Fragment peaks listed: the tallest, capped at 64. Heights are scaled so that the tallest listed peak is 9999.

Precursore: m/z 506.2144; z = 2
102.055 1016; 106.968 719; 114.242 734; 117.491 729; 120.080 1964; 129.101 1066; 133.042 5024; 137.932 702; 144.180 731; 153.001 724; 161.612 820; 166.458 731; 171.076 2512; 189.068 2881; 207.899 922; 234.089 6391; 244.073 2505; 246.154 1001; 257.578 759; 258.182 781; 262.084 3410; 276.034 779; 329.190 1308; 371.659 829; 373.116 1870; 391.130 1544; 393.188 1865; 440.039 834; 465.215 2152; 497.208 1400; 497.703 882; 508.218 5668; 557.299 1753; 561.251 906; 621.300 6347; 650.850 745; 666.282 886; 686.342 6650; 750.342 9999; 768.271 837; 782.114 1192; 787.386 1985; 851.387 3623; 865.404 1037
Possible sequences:
1. C[Carbamidomethyl]TELDM[Oxidation]AR (confidence 99%)
Elemental formula: C38H66N12O16S2; Explained intensity: 70%; From protein: Integrin alpha-9 (ITGA9, Q13797)
Explained peaks:
- 102.055: immonium E
- 133.042: a1
- 234.089: a2
- 244.073: b2-H2O
- 246.154: y2
- 262.084: b2
- 329.190: y3-CH4SO
- 373.116: b3-H2O
- 391.130: b3
- 393.188: y3
- 497.208: precursor-H2O++
- 497.703: precursor-NH3++
- 508.218: y4
- 557.299: y5-CH4SO
- 621.300: y5
- 686.342: y6-CH4SO
- 750.342: y6
- 787.386: y7-CH4SO
- 851.387: y7

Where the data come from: organism=Homo sapiens. The digestion used trypsin. For these spectra the fragmentation method was HCD.